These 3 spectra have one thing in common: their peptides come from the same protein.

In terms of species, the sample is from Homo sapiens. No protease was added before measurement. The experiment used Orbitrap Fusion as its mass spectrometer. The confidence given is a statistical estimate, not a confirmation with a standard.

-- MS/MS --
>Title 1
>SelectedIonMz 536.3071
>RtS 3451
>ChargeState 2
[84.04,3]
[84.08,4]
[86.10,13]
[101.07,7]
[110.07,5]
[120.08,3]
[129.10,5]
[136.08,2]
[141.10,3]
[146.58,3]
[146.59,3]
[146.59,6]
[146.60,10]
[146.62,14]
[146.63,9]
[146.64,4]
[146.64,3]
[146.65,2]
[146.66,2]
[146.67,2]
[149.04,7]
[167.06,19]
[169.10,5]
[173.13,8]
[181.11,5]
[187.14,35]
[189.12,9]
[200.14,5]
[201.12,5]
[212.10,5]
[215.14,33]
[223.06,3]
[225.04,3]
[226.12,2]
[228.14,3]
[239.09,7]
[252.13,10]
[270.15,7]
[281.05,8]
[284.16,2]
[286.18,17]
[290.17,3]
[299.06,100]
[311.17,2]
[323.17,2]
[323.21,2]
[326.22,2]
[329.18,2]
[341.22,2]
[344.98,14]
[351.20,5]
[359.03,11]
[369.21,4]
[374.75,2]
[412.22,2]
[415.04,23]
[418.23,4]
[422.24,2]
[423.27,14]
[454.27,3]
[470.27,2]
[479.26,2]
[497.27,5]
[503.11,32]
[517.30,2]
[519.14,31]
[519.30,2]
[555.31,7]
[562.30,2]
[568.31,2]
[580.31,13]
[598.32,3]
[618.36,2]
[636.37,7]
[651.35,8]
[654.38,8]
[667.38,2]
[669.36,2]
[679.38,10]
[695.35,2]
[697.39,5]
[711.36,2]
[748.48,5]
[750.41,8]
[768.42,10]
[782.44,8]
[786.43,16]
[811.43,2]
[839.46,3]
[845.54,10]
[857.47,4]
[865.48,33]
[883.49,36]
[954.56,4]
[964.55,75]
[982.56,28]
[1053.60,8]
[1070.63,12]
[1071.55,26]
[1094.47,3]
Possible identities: {"TLAPATVQTVA": "near certain"}
Peaks accounted for: 189.12 y2 | 290.17 y3 | 418.23 y4 | 517.30 y5 | 786.43 y8 | 857.47 y9 | 215.14 b2 | 286.18 b3 | 454.27 b5 | 555.31 b6 | 654.38 b7 | 782.44 b8 | 883.49 b9 | 982.56 b10 | 768.42 y8-H2O | 839.46 y9-H2O | 636.37 b7-H2O | 865.48 b9-H2O | 964.55 b10-H2O | 187.14 a2 | 954.56 a10 | 252.13 internal PAT-H2O | 270.15 internal PAT | 311.17 internal TVQ-H2O | 329.18 internal TVQ | 369.21 internal PATV | 497.27 internal PATVQ | 598.32 internal PATVQT | 86.10 imm L/I | 101.07 imm Q

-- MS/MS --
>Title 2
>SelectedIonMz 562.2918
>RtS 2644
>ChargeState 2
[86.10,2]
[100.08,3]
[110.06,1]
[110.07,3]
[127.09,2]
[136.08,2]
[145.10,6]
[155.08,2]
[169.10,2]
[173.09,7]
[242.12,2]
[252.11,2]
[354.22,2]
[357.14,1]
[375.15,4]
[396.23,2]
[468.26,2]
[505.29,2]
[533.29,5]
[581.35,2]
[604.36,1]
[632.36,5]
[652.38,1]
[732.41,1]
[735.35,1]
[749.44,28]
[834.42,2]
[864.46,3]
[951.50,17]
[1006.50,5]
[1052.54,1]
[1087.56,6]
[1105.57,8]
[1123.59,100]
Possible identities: {"ATSDPALNHVV": "near certain"}
Peaks accounted for: 354.22 y3 | 468.26 y4 | 581.35 y5 | 652.38 y6 | 749.44 y7 | 864.46 y8 | 951.50 y9 | 1052.54 y10 | 173.09 b2 | 375.15 b4 | 1006.50 b10 | 100.08 y1-H2O | 732.41 y7-NH3 | 155.08 b2-H2O | 242.12 b3-H2O | 357.14 b4-H2O | 145.10 a2 | 1123.59 p | 396.23 internal PALN | 533.29 internal PALNH | 632.36 internal PALNHV | 86.10 imm L/I | 110.07 imm H

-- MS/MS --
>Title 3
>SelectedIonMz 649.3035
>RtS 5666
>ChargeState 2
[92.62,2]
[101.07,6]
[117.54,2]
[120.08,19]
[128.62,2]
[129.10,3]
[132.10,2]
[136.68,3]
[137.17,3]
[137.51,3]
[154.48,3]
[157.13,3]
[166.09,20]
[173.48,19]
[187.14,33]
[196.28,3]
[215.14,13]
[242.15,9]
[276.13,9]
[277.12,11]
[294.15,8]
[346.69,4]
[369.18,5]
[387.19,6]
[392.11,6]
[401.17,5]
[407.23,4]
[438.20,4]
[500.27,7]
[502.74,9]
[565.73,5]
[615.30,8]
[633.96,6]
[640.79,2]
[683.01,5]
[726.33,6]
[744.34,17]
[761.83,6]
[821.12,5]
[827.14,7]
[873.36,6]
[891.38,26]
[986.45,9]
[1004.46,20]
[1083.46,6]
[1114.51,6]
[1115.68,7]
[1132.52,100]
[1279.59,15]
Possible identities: {"TLGDIDEM(+15.99)LQF": "near certain"}
Peaks accounted for: 166.09 y1 | 294.15 y2 | 407.23 y3 | 1083.46 y9 | 215.14 b2 | 387.19 b4 | 500.27 b5 | 615.30 b6 | 744.34 b7 | 891.38 b8 | 1004.46 b9 | 1132.52 b10 | 276.13 y2-H2O | 277.12 y2-NH3 | 369.18 b4-H2O | 726.33 b7-H2O | 873.36 b8-H2O | 986.45 b9-H2O | 1114.51 b10-H2O | 187.14 a2 | 640.79 p-NH3++ | 242.15 internal LQ | 392.11 internal DEM(+15.99) | 401.17 internal GDID | 101.07 imm Q | 120.08 imm F

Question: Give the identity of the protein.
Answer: Sterol regulatory element-binding protein 2 (SREBF2, Q12772).

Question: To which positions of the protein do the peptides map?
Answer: TLGDIDEMLQF (24-34), TLAPATVQTVA (222-232), ATSDPALNHVV (961-971).

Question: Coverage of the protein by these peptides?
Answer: Of 1141 residues, they cover 33 (3%).